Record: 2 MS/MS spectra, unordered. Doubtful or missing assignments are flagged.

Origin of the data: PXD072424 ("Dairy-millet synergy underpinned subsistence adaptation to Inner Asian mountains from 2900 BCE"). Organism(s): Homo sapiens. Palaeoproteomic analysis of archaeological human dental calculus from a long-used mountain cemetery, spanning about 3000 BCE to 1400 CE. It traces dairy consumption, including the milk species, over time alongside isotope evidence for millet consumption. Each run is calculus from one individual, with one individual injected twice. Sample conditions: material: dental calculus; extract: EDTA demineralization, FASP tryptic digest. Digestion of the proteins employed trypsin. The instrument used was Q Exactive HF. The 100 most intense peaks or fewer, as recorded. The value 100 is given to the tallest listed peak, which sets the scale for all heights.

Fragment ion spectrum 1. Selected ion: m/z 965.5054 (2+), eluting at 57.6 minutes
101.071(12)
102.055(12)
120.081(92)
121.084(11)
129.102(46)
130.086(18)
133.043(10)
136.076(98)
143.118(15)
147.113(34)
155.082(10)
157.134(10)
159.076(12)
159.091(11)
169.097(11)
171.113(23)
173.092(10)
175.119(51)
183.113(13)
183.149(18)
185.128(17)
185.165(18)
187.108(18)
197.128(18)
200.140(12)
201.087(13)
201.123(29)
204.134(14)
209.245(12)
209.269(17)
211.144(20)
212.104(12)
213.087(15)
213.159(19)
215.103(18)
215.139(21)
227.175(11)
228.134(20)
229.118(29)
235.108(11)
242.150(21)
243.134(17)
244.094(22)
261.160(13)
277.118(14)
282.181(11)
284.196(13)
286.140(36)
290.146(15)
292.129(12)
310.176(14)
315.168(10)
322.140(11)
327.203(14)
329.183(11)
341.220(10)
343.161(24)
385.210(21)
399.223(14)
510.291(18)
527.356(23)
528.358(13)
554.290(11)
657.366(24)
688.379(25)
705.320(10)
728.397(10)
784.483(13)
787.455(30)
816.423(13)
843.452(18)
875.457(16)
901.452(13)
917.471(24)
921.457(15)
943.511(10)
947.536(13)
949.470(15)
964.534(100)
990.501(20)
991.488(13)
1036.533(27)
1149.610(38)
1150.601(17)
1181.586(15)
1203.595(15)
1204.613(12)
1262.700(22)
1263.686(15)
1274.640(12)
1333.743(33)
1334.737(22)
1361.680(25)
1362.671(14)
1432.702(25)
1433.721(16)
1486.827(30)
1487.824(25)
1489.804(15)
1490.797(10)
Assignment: VDLGLASANVDFAFSLYK (firm)
Elemental formula: C90H136N20O27 | Calculated mass: 1928.9884 Da | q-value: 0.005 | Protein: Alpha-1-antichymotrypsin (SERPINA3, P01011) | Position in protein: 45-62 | Measured neutral mass: 1928.996 Da | Specificity: one end was not made by the enzyme
Ion assignments:
120.081	Imm-F
121.084	Imm-F+i
129.102	y1-H2O
130.086	y1-NH3
136.076	Imm-Y
147.113	y1
187.108	a2
215.103	b2
242.150	internal-GLA
284.196	internal-LGL
286.140	internal-DLG
310.176	y2
329.183	internal-GLAS
385.210	b4
399.223	internal-DLGL
510.291	y4
657.366	y5
728.397	y6
875.457	y7
990.501	y8
1203.595	y10
1274.640	y11
1361.680	y12
1432.702	y13

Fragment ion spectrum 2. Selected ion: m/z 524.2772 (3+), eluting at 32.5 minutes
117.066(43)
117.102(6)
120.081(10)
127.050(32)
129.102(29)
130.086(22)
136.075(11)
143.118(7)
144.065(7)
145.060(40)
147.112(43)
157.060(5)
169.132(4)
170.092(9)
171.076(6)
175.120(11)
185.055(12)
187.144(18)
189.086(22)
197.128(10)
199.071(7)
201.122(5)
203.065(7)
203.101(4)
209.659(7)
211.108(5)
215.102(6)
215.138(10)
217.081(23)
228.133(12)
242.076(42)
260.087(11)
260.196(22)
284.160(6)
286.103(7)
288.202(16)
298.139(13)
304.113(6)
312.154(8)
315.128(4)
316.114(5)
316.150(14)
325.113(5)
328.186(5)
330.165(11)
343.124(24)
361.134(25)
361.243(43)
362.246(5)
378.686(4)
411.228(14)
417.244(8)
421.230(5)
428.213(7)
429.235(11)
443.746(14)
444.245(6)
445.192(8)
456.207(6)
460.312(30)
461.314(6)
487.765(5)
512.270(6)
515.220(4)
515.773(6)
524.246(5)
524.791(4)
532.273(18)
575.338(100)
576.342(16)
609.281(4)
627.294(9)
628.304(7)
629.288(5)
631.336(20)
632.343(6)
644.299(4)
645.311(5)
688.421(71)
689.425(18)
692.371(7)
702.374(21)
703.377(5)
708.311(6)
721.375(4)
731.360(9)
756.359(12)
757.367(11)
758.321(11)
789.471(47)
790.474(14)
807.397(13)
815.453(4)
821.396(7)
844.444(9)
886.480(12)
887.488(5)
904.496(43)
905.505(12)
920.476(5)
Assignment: LNRQN[+0.9840]Q[+0.9840]IAVDEIR (speculative); LNRQ[+0.9840]N[+0.9840]QIAVDEIR (speculative); LNRQ[+0.9840]NQ[+0.9840]IAVDEIR (speculative); LNR[+0.9840]Q[+0.9840]NQIAVDEIR (speculative)
Localization is not certain.
Measured neutral mass: 1569.810 Da
Ion assignments under the best match:
175.120	y1
211.108	b2-NH3
228.133	b2
288.202	y2
378.686	b6^2
417.244	y3
532.273	y4
631.336	y5
632.343	y5+i
702.374	y6
703.377	y6+i
756.359	b6
757.367	b6+i
815.453	y7